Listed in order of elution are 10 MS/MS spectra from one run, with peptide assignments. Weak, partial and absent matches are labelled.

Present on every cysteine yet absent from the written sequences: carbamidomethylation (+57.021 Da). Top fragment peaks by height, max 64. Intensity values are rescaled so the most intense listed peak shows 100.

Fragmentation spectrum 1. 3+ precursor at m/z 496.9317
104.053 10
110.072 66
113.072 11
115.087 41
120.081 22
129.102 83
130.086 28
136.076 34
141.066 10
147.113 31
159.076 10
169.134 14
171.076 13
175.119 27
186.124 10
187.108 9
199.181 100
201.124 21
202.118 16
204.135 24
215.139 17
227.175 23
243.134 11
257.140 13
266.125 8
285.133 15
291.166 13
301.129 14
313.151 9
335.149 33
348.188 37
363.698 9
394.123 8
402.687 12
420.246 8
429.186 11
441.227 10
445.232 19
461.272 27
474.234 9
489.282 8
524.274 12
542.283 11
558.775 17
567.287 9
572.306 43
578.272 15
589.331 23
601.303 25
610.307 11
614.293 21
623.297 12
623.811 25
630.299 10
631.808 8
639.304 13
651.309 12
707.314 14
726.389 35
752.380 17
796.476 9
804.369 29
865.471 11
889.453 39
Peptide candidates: {"LLESR(cit)YHQIGSGK": "99%"}
Share of listed intensity explained: 58%; Cleavages seen: 10 of 12
Annotation: 110.072 = imm H, 129.102 = y1-H2O+, 130.086 = y1-NH3+, 136.076 = imm Y, 147.113 = y1+, 186.124 = y2-H2O+, 187.108 = y2-NH3+, 199.181 = a2+, 204.135 = y2+, 215.139 = LE-CO internal, 227.175 = b2+, 243.134 = LE internal, 266.125 = HQ internal, 291.166 = y3+, 301.129 = YH internal, 348.188 = y4+, 363.698 = y7++, 429.186 = YHQ internal, 445.232 = y8++, 461.272 = y5+, 558.775 = y10-NH3++, 567.287 = y10++, 572.306 = y6-NH3+, 589.331 = y6+, 623.297 = y11-NH3++, 631.808 = y11++, 726.389 = y7+, 889.453 = y8+

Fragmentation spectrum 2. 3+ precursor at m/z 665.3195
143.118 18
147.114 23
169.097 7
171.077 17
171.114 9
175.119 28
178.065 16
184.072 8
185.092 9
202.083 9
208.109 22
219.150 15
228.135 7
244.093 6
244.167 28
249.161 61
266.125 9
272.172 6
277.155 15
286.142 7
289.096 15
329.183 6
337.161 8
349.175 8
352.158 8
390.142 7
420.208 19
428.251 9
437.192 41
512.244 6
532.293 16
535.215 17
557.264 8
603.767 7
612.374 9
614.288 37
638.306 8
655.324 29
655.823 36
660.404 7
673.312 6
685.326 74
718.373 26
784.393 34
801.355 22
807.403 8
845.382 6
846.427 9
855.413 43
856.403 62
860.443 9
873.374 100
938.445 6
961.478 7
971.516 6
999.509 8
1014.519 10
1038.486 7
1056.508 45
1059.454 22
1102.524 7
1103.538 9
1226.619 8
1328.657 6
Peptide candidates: {"LYCQTTGLGGSAVAGHASDK picked at isotope +1": "90%"}
Share of listed intensity explained: 43%; Cleavages seen: 11 of 19
Annotation: 147.114 = y1+, 184.072 = GGS-H2O internal, 202.083 = GGS internal, 228.135 = GLG internal, 249.161 = a2+, 266.125 = AGH internal, 277.155 = b2+, 329.183 = TGLG internal, 337.161 = AGHA internal, 349.175 = y3+, 390.142 = CQT internal, 420.208 = y4+, 437.192 = b3+, 557.264 = y5+, 614.288 = y6+, 655.324 = y15-H2O++, 655.823 = y15-NH3++, 685.326 = y7+, 784.393 = y8+, 1038.486 = y12-H2O+, 1056.508 = y12+, 1226.619 = y14+

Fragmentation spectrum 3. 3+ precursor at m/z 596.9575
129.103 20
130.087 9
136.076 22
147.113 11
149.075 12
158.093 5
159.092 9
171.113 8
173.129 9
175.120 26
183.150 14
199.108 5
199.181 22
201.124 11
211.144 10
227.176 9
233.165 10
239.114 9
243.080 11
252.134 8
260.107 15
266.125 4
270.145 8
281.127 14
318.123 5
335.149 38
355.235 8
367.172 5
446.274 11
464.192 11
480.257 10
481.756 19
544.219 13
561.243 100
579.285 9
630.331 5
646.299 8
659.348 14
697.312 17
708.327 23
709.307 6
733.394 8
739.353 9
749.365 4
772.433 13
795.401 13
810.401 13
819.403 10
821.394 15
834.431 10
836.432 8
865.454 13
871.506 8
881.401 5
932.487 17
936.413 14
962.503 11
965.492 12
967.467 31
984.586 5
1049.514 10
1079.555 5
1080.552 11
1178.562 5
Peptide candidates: {"MQLTHQLDLFPECR picked at isotope +1": "90%"}
Share of listed intensity explained: 47%; Cleavages seen: 9 of 13
Annotation: 158.093 = y1-NH3+, 175.120 = y1+, 239.114 = TH internal, 243.080 = b2-NH3+, 260.107 = b2+, 266.125 = HQ internal, 281.127 = y4++, 318.123 = y2-NH3+, 335.149 = y2+, 367.172 = THQ internal, 464.192 = y3+, 480.257 = QLTH internal, 544.219 = y4-NH3+, 561.243 = y4+, 708.327 = y5+, 739.353 = b6+, 821.394 = y6+, 834.431 = b7-H2O+, 936.413 = y7+, 967.467 = b8+, 1049.514 = y8+, 1080.552 = b9+

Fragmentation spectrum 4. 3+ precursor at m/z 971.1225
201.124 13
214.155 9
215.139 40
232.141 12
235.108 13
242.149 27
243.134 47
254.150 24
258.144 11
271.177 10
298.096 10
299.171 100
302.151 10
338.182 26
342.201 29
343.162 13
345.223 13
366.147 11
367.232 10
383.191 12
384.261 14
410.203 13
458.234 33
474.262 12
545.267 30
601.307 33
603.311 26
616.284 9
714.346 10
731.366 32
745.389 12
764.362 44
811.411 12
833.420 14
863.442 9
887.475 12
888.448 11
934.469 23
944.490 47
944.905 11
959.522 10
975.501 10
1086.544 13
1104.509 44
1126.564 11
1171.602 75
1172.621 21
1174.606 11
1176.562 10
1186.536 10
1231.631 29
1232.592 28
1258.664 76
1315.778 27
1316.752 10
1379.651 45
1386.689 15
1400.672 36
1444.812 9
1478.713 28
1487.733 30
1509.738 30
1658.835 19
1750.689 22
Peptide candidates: {"LGQLEGLLQAHGDEGCGACGGVQEELGR picked at isotope +1": "90%"}
Share of listed intensity explained: 25%; Cleavages seen: 11 of 27
Annotation: 232.141 = y2+, 271.177 = a3+, 299.171 = b3+, 345.223 = y3+, 474.262 = y4+, 603.311 = y5+, 714.346 = y6-NH3+, 731.366 = y6+, 887.475 = y8+, 944.490 = y9+, 1104.509 = y10+, 1232.592 = y12+, 1750.689 = y17+

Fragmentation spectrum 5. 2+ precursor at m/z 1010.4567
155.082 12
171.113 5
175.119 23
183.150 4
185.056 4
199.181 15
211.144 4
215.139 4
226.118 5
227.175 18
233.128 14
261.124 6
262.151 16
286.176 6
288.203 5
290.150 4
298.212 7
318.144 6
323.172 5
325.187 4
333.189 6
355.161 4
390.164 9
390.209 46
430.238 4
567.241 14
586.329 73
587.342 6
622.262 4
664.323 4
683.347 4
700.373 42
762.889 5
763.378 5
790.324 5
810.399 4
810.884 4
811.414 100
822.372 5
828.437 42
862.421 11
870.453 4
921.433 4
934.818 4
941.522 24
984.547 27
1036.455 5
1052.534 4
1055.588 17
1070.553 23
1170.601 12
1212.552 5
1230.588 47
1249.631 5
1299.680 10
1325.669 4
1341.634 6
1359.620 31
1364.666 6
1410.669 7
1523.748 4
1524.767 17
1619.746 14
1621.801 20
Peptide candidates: {"N(deam)DIGPYECEIQNPVGASR": "99%"}
Share of listed intensity explained: 65%; Cleavages seen: 12 of 17
Annotation: 155.082 = GP internal, 171.113 = IG internal, 175.119 = y1+, 233.128 = PY-CO internal, 261.124 = PY internal, 262.151 = y2+, 318.144 = GPY internal, 325.187 = PVGA internal, 333.189 = y3+, 390.164 = PYE internal, 390.209 = y4+, 586.329 = y6+, 683.347 = y7-NH3+, 700.373 = y7+, 790.324 = b7+, 811.414 = y8-NH3+, 828.437 = y8+, 941.522 = y9+, 1052.534 = y10-H2O+, 1070.553 = y10+, 1230.588 = y11+, 1341.634 = y12-H2O+, 1359.620 = y12+, 1619.746 = y14+

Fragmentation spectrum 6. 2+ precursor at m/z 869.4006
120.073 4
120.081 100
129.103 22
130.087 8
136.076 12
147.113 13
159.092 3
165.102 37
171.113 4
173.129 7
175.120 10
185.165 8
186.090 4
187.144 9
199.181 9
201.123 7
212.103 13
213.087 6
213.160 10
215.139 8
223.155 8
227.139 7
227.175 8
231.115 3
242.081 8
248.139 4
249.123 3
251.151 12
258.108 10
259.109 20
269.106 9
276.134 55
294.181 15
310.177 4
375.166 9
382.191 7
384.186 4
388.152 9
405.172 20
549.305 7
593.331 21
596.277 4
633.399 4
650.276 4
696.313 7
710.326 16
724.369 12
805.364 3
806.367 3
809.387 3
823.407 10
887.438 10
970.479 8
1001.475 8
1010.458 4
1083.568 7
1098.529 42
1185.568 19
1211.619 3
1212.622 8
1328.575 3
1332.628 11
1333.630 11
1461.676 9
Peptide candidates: {"FQEFSPNYMGLEFK picked at isotope +1": "90%"}
Share of listed intensity explained: 61%; Cleavages seen: 10 of 13
Annotation: 120.081 = imm F, 129.103 = y1-H2O+, 130.087 = y1-NH3+, 136.076 = imm Y, 147.113 = y1+, 171.113 = GL internal, 212.103 = PN internal, 248.139 = a2+, 258.108 = QE internal, 259.109 = b2-NH3+, 276.134 = b2+, 294.181 = y2+, 375.166 = PNY internal, 388.152 = b3-NH3+, 405.172 = b3+, 593.331 = y5+, 724.369 = y6+, 887.438 = y7+, 1001.475 = y8+, 1098.529 = y9+, 1185.568 = y10+, 1332.628 = y11+, 1333.630 = y11+ 13C, 1461.676 = y12+

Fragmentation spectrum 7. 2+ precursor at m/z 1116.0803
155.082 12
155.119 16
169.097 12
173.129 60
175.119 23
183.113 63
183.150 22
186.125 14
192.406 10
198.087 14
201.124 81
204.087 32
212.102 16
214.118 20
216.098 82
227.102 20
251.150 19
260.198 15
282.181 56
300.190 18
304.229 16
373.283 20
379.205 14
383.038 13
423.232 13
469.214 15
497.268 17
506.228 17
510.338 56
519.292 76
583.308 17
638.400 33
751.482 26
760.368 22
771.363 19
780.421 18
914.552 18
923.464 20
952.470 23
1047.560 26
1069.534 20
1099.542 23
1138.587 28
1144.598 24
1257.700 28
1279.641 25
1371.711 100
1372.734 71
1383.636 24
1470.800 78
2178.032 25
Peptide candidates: {"VTVNTNMVDLNDYLQHILK picked at isotope +1": "85%", "VTVNTNMVDLN(deam)DYLQHILK": "5%"}
The 1 Da shift has two readings: isotope or deamidation.
Share of listed intensity explained: 56%; Cleavages seen: 10 of 18
Annotation (best match): 173.129 = a2+, 183.113 = b2-H2O+, 186.125 = VN-CO internal, 198.087 = NT-H2O internal, 201.124 = b2+, 214.118 = VN internal, 216.098 = NT internal, 251.150 = HI internal, 260.198 = y2+, 282.181 = b3-H2O+, 300.190 = b3+, 373.283 = y3+, 497.268 = b5-H2O+, 506.228 = LNDY internal, 510.338 = y4+, 638.400 = y5+, 751.482 = y6+, 760.368 = b7+, 914.552 = y7+, 1069.534 = b10-H2O+, 1371.711 = y11+, 1470.800 = y12+

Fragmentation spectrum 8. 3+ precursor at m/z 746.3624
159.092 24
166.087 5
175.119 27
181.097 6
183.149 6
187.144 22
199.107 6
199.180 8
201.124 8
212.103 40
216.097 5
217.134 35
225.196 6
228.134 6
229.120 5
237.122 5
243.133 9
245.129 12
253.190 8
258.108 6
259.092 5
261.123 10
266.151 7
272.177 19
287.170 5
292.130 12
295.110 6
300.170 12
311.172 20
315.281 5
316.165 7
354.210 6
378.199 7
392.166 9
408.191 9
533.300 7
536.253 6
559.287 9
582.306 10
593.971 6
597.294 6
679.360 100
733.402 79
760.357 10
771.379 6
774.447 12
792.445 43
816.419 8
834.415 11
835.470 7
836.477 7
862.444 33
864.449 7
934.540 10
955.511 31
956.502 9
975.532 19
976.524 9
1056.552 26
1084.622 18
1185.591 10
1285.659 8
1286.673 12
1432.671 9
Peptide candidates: {"IWSEPFYQETYLPYMIR picked at isotope +1": "65%", "IWSEPFYQ(deam)ETYLPYMIR": "25%"}
The 1 Da shift has two readings: isotope or deamidation.
Annotation (best match): 159.092 = imm W, 175.119 = y1+, 272.177 = a2+, 300.170 = b2+, 378.199 = TYL internal, 392.166 = PYM internal, 408.191 = PFY internal, 536.253 = PFYQ internal, 582.306 = y4+, 679.360 = y5+, 760.357 = b6+, 792.445 = y6+, 955.511 = y7+, 1056.552 = y8+, 1185.591 = y9+

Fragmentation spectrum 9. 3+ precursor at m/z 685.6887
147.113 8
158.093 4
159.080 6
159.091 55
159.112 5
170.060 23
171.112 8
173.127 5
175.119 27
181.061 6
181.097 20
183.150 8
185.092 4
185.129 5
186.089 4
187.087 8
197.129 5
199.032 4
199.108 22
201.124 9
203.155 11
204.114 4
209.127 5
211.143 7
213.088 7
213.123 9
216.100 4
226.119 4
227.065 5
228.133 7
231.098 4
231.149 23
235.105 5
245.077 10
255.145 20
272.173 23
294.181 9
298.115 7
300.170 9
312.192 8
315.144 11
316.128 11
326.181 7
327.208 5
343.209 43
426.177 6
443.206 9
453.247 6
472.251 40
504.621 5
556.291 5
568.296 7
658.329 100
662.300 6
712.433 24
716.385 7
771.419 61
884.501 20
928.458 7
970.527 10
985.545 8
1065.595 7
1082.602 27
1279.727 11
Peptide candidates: {"WQQLWETPTLLWEAPR picked at isotope +1": "90%"}
Share of listed intensity explained: 66%; Cleavages seen: 12 of 15
Annotation: 158.093 = y1-NH3+, 159.091 = imm W, 171.112 = TP-CO internal, 175.119 = y1+, 181.097 = TP-H2O internal, 199.108 = TP internal, 213.088 = ET-H2O internal, 231.098 = ET internal, 255.145 = y2-NH3+, 272.173 = y2+, 294.181 = PTL-H2O internal, 298.115 = b2-NH3+, 300.170 = LW internal, 312.192 = PTL internal, 315.144 = b2+, 316.128 = WE internal, 326.181 = y3-NH3+, 343.209 = y3+, 426.177 = b3-NH3+, 443.206 = b3+, 472.251 = y4+, 556.291 = b4+, 658.329 = y5+, 771.419 = y6+, 884.501 = y7+, 985.545 = y8+, 1082.602 = y9+

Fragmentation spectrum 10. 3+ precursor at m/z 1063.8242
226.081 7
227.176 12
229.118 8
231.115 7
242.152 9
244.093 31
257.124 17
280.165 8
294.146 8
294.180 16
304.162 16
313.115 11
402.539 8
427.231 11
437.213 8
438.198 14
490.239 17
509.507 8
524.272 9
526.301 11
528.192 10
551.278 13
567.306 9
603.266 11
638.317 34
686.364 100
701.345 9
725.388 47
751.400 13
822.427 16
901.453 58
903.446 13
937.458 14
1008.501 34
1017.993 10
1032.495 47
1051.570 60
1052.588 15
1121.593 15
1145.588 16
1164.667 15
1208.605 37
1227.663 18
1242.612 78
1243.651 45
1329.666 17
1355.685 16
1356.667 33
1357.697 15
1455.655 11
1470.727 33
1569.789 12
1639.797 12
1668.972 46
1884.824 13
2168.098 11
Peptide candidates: {"SGNPVLMGFSSGDGYFENSPLMSQPVWER picked at isotope +1": "90%"}
Share of listed intensity explained: 27%; Cleavages seen: 8 of 28
Annotation: 304.162 = y2+, 437.213 = b5-H2O+, 438.198 = b5-NH3+, 490.239 = y3+, 551.278 = b6-NH3+, 686.364 = y5+, 901.453 = y7+, 903.446 = b9+, 1032.495 = y8+, 1145.588 = y9+, 1329.666 = y11+

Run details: This one is from Homo sapiens. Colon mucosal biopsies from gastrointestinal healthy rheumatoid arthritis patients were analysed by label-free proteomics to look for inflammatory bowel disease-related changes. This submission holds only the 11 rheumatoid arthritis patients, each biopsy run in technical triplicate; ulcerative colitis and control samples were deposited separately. The sample: material: colon mucosa biopsy; clinical group: rheumatoid arthritis, gastrointestinal healthy; method: label-free LC-MS/MS, Q Exactive Plus, positive DDA. Cleavage enzyme: trypsin. Fragmented by HCD.